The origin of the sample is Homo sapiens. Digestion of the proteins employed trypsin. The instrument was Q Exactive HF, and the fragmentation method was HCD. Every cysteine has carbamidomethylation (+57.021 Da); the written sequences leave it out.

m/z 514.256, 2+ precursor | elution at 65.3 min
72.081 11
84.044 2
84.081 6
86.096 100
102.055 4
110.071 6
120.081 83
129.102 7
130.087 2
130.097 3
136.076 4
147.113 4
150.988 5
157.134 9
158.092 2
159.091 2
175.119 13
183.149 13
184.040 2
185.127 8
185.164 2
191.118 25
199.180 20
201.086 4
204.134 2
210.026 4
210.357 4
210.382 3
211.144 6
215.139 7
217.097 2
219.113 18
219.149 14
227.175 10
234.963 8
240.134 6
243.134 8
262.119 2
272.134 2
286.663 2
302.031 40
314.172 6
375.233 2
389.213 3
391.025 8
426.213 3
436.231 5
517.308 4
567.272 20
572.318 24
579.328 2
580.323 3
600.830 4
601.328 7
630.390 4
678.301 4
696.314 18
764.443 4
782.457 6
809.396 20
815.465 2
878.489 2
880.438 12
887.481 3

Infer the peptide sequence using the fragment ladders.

From precursor m/z 514.256 and charge 2+, the neutral mass comes to 1026.497 Da.

Start at 19.018 (water plus a proton) and follow the y series from the C-terminus:
y1 175.119: +156.101 = R
y3 436.231: +261.112 = a gap consistent with F + N
y4 567.272: +131.041 = M
y5 696.314: +129.042 = E
y6 809.396: +113.082 = L/I
y7 880.438: +71.042 = A
From the last y ion up to MH+: 147.07 = F

Reading, N- to C-terminus: FALEM<gap 261.112>R (unresolved stretches are given as masses). L stands for leucine or isoleucine, which have the same mass.

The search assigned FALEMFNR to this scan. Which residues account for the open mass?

FN weighs 261.111, for the gap of 261.112.
The peptide's calculated mass is 1026.496 Da.

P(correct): 99%
Matched peaks: imm E-18 = 84.044, imm L/I = 86.096, imm E = 102.055, imm F = 120.081, int AL-28 = 157.134, y1-17 = 158.092, y1 = 175.119, int AL = 185.127, a2 = 191.118, int LE-28 = 215.139, b2 = 219.113, int LE = 243.134, int FN = 262.119, y2-17 = 272.134, int ALE = 314.172, y3 = 436.231, y4 = 567.272, y5-18 = 678.301, y5 = 696.314, y6 = 809.396, y7 = 880.438